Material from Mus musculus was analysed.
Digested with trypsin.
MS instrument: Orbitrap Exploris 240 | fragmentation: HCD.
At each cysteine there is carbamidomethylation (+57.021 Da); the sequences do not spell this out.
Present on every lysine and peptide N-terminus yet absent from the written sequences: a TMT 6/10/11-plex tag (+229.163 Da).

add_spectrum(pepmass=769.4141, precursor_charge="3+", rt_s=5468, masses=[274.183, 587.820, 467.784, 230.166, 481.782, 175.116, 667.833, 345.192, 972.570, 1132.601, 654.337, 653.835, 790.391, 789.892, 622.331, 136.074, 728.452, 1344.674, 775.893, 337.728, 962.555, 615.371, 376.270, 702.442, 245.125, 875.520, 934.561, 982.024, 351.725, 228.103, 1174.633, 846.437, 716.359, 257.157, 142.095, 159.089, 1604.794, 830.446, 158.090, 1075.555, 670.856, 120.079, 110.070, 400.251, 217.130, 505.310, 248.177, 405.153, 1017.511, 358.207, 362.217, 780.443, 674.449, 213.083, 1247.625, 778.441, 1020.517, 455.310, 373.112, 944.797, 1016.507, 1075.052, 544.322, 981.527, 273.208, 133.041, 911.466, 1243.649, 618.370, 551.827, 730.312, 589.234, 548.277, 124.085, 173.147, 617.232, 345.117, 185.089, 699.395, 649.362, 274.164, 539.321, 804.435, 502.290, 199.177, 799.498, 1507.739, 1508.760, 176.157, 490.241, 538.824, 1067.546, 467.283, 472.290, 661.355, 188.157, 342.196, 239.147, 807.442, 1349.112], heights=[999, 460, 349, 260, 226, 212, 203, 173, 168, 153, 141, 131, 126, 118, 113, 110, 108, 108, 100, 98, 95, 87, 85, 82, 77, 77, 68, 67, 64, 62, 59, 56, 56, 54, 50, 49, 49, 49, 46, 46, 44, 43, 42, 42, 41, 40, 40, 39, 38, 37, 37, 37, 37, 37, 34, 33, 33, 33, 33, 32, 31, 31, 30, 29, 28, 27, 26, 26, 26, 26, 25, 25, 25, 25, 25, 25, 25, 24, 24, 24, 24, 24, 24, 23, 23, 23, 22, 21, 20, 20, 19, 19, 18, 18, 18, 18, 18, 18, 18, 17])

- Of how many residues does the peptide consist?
  15 residues long.

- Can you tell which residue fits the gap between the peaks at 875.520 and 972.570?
  Observed difference: 97.050. Matching residue: proline (P). Residue mass: 97.053.

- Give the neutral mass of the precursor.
  Neutral mass = 3 × (m/z − 1.00728) = 2305.220 Da.

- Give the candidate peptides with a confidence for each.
  DKPYPDCPFLLLDVR (prob. 99%)

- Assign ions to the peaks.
  175.116 is y1, 274.183 is y2, 502.290 is y4, 615.371 is y5, 728.452 is y6, 875.520 is y7, 972.570 is y8, 1132.601 is y9, 1247.625 is y10, 1344.674 is y11, 1507.739 is y12, 1604.794 is y13, 981.527 is y14^2, 345.192 is b1, 702.442 is b2, 351.725 is b2^2, 799.498 is b3, 400.251 is b3^2, 962.555 is b4, 481.782 is b4^2, 1174.633 is b6, 587.820 is b6^2, 667.833 is b7^2, 716.359 is b8^2, 789.892 is b9^2, 846.437 is b10^2, 158.090 is y1-17, 257.157 is y2-17, 674.449 is a2, 934.561 is a4, 185.089 is int. PD-28, 213.083 is int. PD, 217.130 is int. PF-28, 245.125 is int. PF, 342.196 is int. LLD, 358.207 is int. PFL, 373.112 is int. PDC, 405.153 is int. CPF, 455.310 is int. KP, 617.232 is int. PDCPF, 618.370 is int. KPY, 699.395 is int. PFLLLD, 730.312 is int. PDCPFL, 120.079 is F immonium, 133.041 is C(cam) immonium, 136.074 is Y immonium, 230.166 is whole tag, 790.391 is b9^2 13C, 982.024 is y14^2 13C

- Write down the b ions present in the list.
  b1, b2, b3, b4, b6, b7, b8, b9 and b10.

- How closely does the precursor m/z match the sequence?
  The theoretical m/z is 769.4255, which gives an error of -14.8 ppm.